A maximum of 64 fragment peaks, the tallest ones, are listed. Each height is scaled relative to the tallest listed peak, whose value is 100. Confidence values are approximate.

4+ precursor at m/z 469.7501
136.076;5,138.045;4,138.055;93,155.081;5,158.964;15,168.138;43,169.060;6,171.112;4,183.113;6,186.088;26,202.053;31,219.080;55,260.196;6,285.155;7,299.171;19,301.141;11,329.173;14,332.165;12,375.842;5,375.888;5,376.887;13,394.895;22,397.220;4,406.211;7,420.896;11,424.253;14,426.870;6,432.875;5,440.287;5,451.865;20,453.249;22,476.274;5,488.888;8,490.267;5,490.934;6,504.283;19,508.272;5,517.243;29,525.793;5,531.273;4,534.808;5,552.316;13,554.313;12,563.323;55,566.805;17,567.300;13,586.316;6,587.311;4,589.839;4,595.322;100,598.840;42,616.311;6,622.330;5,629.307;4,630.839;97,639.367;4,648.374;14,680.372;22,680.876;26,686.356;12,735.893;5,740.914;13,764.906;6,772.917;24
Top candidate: AM[Oxidation]IGQVAGGGRTEKPM[Oxidation]LK (90%)
Modifications: oxidation on M2 and oxidation on M16
Chemical formula: C78H138N24O25S2
Theoretical neutral mass: 1874.9706 Da
Error: +0.3 ppm
Matched intensity: 59%
Bonds covered: 8 of 17
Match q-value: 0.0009
Assigned peaks:
136.076;5 "?",138.045;4 "?",138.055;93 "?",155.081;5 "b2-CH4SO+",158.964;15 "?",168.138;43 "?",169.060;6 "?",171.112;4 "?",183.113;6 "?",186.088;26 "int. AGG",202.053;31 "?",219.080;55 "b2+",260.196;6 "y2+",285.155;7 "int. GQV",299.171;19 "int. IGQ",301.141;11 "?",329.173;14 "?",332.165;12 "b3+",375.842;5 "?",375.888;5 "?",376.887;13 "?",394.895;22 "?",397.220;4 "y11+++",406.211;7 "?",420.896;11 "y12+++",424.253;14 "?",426.870;6 "?",432.875;5 "?",440.287;5 "y4-CH4SO+",451.865;20 "?",453.249;22 "?",476.274;5 "?",488.888;8 "?",490.267;5 "?",490.934;6 "?",504.283;19 "y4+",508.272;5 "?",517.243;29 "b5+",525.793;5 "?",531.273;4 "?",534.808;5 "y10-CH4SO++",552.316;13 "b6-CH4SO+",554.313;12 "?",563.323;55 "y11-CH4SO++",566.805;17 "y10++",567.300;13 "?",586.316;6 "y11-H2O++",587.311;4 "?",589.839;4 "?",595.322;100 "y11++",598.840;42 "y12-CH4SO++",616.311;6 "b6+",622.330;5 "y12-NH3++",629.307;4 "?",630.839;97 "y12++",639.367;4 "?",648.374;14 "y13-CH4SO++",680.372;22 "y13++",680.876;26 "y13++ isotope",686.356;12 "?",735.893;5 "y14-NH3++",740.914;13 "y15-CH4SO++",764.906;6 "?",772.917;24 "y15++"

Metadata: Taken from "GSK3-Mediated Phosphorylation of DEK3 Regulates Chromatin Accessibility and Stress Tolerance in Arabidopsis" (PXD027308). Source species: Arabidopsis thaliana. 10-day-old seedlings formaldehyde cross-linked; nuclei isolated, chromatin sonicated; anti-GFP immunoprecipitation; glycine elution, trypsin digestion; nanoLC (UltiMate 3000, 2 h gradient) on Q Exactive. Recorded for this sample: material: seedling nuclei; time: 10 days old; genotype: DEK3 T313D-GFP (phospho-mimic); treatment: GFP immunoprecipitation; extract: anti-GFP pull-down of cross-linked nuclear extract. The proteins had been digested by trypsin. These are HCD spectra acquired on Q Exactive.